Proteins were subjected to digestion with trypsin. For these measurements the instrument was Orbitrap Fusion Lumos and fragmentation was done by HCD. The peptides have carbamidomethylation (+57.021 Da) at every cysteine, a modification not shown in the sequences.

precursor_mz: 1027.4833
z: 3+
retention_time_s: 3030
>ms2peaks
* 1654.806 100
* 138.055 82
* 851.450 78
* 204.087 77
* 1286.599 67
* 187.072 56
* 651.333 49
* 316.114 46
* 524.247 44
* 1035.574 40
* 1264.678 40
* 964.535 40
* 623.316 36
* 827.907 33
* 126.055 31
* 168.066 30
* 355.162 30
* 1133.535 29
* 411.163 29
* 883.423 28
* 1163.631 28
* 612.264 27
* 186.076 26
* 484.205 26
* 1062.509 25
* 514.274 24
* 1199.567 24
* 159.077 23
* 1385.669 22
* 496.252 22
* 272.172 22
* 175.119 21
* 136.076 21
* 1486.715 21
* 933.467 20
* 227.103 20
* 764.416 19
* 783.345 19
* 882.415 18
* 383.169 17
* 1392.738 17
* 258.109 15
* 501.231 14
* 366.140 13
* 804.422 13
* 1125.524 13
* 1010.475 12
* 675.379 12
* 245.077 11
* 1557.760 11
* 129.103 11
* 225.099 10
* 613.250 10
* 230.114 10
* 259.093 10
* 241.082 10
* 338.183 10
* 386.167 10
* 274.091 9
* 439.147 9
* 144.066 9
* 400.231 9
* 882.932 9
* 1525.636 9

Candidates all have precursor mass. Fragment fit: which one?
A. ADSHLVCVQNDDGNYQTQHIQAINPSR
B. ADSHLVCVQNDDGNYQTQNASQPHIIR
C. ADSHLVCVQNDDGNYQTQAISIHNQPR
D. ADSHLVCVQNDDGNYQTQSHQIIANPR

C; ADSHLVCVQNDDGNYQTQAISIHNQPR.

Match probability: 0.99
Assigned peaks: y1 at 175.119, y2 at 272.172, y3 at 400.231, y4 at 514.274, y5 at 651.333, y6 at 764.416, y7 at 851.450, y8 at 964.535, y9 at 1035.574, y10 at 1163.631, y11 at 1264.678, y12 at 1392.738, b2 at 187.072, b4 at 411.163, b5 at 524.247, b6 at 623.316, b7 at 783.345, b8 at 882.415, b9 at 1010.475, b14 at 1525.636, b7-H2O 2+ at 383.169, a2 at 159.077, a5 at 496.252, int. SHL at 338.183, Imm-Y at 136.076